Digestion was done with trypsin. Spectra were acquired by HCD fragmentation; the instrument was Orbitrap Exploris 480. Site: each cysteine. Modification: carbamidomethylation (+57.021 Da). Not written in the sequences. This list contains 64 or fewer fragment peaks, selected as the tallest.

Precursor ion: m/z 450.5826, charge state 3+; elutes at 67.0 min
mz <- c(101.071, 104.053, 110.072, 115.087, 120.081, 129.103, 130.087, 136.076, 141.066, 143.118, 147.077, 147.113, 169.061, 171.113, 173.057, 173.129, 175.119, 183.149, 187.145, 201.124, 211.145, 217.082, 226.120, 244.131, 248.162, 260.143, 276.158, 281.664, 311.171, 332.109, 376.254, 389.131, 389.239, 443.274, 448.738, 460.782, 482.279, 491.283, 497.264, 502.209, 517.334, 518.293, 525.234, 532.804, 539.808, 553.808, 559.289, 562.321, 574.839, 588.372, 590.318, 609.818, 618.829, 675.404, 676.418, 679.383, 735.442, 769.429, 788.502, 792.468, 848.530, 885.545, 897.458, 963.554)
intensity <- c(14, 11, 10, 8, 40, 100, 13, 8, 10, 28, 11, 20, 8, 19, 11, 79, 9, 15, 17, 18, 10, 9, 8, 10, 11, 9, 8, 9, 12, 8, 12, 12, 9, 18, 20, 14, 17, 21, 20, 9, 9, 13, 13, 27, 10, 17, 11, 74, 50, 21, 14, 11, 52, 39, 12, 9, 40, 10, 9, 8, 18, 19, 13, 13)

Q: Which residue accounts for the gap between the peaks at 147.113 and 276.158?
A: The step is 129.045; glutamate (E) has residue mass 129.043 and matches it.

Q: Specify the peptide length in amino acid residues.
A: The peptide is 12 residues long.

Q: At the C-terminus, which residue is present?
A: Lysine (K).

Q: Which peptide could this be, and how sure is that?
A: LGDTDLFAKIEK
Reliability: high, 99%

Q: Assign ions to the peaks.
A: 120.081 (immonium F) | 129.103 (y1-H2O) | 130.087 (y1-NH3) | 143.118 (a2) | 147.113 (y1) | 171.113 (b2) | 276.158 (y2) | 332.109 (int DTD) | 389.131 (int GDTD) | 389.239 (y3) | 482.279 (y8++) | 517.334 (y4) | 532.804 (y9++) | 588.372 (y5) | 590.318 (y10++) | 609.818 (y11-H2O++) | 618.829 (y11++) | 735.442 (y6) | 848.530 (y7) | 963.554 (y8)

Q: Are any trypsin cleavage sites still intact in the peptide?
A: Yes, 1: after K9.

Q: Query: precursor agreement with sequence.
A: The calculated m/z equals 450.5819; accordingly, the error equals +1.6 ppm.

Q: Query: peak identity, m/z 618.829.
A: The identity of the m/z 618.829 peak is y11++: the last 11 residues (GDTDLFAKIEK), charge 2+.